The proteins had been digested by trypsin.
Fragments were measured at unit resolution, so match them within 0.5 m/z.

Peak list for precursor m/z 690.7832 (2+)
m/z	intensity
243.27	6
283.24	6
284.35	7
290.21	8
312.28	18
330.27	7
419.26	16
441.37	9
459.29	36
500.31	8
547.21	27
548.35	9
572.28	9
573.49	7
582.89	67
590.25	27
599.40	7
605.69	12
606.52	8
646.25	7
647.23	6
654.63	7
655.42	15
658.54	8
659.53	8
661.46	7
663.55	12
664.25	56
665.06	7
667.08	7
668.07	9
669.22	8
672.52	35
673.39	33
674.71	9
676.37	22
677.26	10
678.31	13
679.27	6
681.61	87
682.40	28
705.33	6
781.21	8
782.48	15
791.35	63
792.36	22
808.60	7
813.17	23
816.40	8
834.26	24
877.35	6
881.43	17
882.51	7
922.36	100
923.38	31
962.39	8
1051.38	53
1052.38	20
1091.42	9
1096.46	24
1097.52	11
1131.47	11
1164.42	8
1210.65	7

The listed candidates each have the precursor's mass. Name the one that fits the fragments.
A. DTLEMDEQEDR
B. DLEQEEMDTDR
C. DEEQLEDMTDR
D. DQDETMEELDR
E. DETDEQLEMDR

Choice A (DTLEMDEQEDR).

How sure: very high, 99%
Fragment assignments:
922.36 y7
681.61 precursor-H2O++
582.89 y9++
791.35 y6
1051.38 y8
459.29 b4
923.38 y7 M+1
547.21 y4
590.25 b5
834.26 b7
676.37 y5
792.36 y6 M+1
1052.38 y8 M+1
312.28 b3-H2O
419.26 y3
677.26 y5 M+1
1091.42 b9
572.28 b5-H2O
548.35 y4 M+1
962.39 b8
1164.42 y9
290.21 y2
816.40 b7-H2O
330.27 b3
705.33 b6